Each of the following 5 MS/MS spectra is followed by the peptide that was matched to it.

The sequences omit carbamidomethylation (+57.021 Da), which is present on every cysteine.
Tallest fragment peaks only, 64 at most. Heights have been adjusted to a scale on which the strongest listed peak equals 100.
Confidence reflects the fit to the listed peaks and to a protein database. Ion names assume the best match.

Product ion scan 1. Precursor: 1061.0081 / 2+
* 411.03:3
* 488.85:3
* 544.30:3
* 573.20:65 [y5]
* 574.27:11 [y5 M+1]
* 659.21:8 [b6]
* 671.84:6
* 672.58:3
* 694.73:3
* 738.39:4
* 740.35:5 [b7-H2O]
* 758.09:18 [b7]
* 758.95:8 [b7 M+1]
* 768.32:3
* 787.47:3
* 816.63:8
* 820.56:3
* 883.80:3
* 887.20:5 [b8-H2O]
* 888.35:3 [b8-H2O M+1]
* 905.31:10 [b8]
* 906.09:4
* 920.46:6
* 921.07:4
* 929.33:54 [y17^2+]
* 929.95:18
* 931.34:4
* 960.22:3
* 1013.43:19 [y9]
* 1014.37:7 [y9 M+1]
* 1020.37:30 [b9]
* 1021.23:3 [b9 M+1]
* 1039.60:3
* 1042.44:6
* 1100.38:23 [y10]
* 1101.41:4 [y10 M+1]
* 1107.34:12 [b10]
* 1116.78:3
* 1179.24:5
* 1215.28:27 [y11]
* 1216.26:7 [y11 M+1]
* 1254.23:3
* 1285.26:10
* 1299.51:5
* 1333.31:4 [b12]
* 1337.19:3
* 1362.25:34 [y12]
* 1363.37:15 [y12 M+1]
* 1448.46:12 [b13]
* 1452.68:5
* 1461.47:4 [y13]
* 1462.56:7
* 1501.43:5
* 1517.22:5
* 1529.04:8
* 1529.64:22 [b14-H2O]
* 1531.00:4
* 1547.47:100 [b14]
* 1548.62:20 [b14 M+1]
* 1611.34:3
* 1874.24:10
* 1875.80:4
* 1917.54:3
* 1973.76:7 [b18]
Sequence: VYPLDAVFDSPEDVPDDVK picked at isotope +1 (confidence 99%)
Mods: none; Bonds covered: 10 of 18

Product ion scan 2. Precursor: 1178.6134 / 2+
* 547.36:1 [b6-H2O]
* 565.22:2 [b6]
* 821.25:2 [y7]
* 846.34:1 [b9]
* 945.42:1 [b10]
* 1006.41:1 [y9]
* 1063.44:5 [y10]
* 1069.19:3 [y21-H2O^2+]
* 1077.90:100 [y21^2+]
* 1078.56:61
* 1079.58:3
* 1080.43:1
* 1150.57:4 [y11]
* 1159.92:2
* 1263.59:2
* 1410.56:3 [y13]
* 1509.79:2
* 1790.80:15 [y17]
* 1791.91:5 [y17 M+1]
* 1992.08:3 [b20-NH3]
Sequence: TVPPAVPAIVFLSGGQSEEEATR picked at isotope +1 (confidence 90%)
Mods: none; Bonds covered: 8 of 22; From protein: Fructose-bisphosphate aldolase (Os08g0120600, A3BP52)

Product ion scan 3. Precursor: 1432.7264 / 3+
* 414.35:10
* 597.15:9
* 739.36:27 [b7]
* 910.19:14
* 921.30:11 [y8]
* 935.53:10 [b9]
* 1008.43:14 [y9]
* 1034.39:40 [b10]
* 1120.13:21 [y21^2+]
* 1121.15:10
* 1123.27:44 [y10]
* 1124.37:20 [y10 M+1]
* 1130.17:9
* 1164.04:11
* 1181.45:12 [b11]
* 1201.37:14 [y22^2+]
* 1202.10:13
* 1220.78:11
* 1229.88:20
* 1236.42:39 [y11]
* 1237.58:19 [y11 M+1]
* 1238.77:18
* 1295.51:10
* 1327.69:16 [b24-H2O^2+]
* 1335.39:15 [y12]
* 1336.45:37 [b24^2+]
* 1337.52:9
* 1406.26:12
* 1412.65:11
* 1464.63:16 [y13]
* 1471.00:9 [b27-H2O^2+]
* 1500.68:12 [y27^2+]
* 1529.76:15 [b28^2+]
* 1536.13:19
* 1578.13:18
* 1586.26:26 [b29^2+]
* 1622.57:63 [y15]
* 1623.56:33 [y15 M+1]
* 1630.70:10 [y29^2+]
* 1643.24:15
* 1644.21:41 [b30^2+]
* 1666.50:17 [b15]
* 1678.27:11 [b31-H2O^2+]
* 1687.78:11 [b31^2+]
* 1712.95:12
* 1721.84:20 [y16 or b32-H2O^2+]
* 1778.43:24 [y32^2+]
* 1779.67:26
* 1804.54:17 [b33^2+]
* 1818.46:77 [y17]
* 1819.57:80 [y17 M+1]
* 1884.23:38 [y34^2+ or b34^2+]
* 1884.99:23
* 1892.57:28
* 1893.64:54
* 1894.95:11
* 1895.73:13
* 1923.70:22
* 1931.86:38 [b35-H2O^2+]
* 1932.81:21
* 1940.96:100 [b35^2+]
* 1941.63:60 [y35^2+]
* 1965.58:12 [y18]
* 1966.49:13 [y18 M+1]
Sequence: AAIRDPDPVVFLENELLYGESFPVSAEVLDSSFCLPIGK picked at isotope +2 (confidence 99%)
Mods: only the fixed ones; Bonds covered: 20 of 38

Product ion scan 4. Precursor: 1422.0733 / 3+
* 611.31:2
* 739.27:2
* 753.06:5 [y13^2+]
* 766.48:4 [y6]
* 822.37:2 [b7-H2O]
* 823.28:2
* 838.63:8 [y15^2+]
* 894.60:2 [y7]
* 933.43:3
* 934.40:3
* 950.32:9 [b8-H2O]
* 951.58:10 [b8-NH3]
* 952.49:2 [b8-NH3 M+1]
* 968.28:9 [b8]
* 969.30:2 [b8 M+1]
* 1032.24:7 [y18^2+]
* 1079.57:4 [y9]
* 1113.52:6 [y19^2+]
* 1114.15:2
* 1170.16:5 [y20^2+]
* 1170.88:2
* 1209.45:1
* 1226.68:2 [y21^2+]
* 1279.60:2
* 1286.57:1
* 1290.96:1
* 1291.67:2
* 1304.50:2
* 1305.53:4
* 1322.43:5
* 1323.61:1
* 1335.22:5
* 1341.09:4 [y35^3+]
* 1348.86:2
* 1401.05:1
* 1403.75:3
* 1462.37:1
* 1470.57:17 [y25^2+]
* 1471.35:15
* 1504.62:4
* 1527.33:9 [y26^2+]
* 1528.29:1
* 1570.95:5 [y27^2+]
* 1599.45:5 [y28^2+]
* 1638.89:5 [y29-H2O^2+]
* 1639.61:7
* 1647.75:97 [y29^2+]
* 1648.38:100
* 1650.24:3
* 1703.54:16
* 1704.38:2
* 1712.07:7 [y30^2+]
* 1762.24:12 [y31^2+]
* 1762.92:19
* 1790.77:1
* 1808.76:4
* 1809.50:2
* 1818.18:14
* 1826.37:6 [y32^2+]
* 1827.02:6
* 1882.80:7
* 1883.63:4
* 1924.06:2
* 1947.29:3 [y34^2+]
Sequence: LQQQLQTQPGSLPFDEILYCNIGNPQSLGQKPVTFFR picked at isotope +2 (confidence 95%)
Mods: only the fixed ones; Bonds covered: 19 of 36

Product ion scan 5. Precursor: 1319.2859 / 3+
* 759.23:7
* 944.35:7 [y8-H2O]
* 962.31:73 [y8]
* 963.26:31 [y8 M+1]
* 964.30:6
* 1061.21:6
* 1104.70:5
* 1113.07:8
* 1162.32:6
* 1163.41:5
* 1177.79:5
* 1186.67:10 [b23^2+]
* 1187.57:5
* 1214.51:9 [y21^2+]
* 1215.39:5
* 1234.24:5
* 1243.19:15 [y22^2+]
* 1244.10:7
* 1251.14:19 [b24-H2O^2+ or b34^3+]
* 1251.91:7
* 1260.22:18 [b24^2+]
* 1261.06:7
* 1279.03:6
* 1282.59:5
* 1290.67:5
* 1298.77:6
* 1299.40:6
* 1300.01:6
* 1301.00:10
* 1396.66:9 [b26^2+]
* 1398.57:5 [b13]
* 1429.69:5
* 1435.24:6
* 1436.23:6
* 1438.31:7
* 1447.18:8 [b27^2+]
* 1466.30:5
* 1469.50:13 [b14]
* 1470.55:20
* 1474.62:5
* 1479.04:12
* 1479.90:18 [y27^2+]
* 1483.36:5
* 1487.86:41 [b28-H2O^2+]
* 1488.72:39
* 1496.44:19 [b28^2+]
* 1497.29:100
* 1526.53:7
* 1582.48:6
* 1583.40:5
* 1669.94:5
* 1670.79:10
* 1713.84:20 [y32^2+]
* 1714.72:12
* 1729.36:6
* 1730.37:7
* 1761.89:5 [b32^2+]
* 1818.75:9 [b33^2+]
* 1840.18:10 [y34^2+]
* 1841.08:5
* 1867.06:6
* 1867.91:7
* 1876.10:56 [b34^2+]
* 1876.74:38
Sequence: FKHDSPGILSMANAGPNTNGSQFFICTVPCSWLDGK picked at isotope +2 (confidence 90%)
Mods: only the fixed ones; Bonds covered: 14 of 35; From protein: Peptidyl-prolyl cis-trans isomerase (Os02g0121300, A0A0P0VE12)

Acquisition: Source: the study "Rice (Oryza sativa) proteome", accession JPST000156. The origin of the sample is Oryza sativa. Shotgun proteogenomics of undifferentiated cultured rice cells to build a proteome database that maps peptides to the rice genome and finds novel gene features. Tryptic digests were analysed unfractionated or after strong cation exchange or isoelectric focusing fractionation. The proteins were cleaved with trypsin. Run on LTQ Orbitrap. Low-resolution MS/MS; allow 0.5 m/z on fragment masses.